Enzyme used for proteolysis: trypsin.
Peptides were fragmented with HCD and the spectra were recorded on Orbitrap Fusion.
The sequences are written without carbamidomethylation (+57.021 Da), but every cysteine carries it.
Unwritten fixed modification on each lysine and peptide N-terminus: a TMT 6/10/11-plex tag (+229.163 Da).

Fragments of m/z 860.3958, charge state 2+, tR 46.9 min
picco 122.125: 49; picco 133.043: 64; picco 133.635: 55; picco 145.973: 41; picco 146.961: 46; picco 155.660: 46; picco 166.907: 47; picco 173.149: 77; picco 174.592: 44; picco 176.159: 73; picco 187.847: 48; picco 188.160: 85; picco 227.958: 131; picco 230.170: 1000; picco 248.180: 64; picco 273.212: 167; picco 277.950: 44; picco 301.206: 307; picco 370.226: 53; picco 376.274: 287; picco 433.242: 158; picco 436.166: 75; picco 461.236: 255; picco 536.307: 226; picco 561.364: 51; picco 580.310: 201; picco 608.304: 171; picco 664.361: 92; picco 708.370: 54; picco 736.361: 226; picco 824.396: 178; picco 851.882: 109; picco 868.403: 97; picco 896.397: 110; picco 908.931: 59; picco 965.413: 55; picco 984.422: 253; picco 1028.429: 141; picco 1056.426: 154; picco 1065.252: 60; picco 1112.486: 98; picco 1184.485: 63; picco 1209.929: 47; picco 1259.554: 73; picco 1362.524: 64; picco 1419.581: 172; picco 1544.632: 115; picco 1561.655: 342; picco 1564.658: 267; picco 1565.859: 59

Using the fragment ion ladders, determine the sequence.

For precursor m/z 860.3958 and charge 2+: neutral mass 1718.777 Da.

y fragments, read from the C-terminus, starting with one water and one proton (19.018):
y1 376.274: +357.256 = K(+229.16)
y2 536.307: +160.033 = C(+57.02)
y3 664.361: +128.054 = Q
y4 824.396: +160.035 = C(+57.02)
y5 984.422: +160.026 = C(+57.02)
y6 1112.486: +128.064 = Q
y7 1259.554: +147.068 = F
y8 1419.581: +160.027 = C(+57.02)
From the final y ion to the full peptide (MH+): 300.20 = A with the terminal +229.16

Take a proton (1.007) as the start and read the b series from the N-terminus:
b1 301.206: +300.199 = A with the terminal +229.16
b2 461.236: +160.030 = C(+57.02)
b3 608.304: +147.068 = F
b4 736.361: +128.057 = Q
b5 896.397: +160.036 = C(+57.02)
b6 1056.426: +160.029 = C(+57.02)
b7 1184.485: +128.059 = Q
What remains between the final b ion and the whole peptide (MH+, less water)? 517.29 = tentatively C(+57.02) + K(+229.16), order unknown

The matching sequence is ACFQCCQCK, which has a calculated mass of 1718.777 Da.

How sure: 99%
Fragment ions: [(133.043, "immonium C(cam)"), (230.170, "tag ion"), (273.212, "a1"), (301.206, "b1"), (376.274, "y1"), (433.242, "a2"), (436.166, "internal CFQ"), (461.236, "b2"), (536.307, "y2"), (580.310, "a3"), (608.304, "b3"), (664.361, "y3"), (708.370, "a4"), (736.361, "b4"), (824.396, "y4"), (851.882, "precursor-NH3^2+"), (868.403, "a5"), (896.397, "b5"), (984.422, "y5"), (1028.429, "a6"), (1056.426, "b6"), (1112.486, "y6"), (1184.485, "b7"), (1259.554, "y7"), (1419.581, "y8")]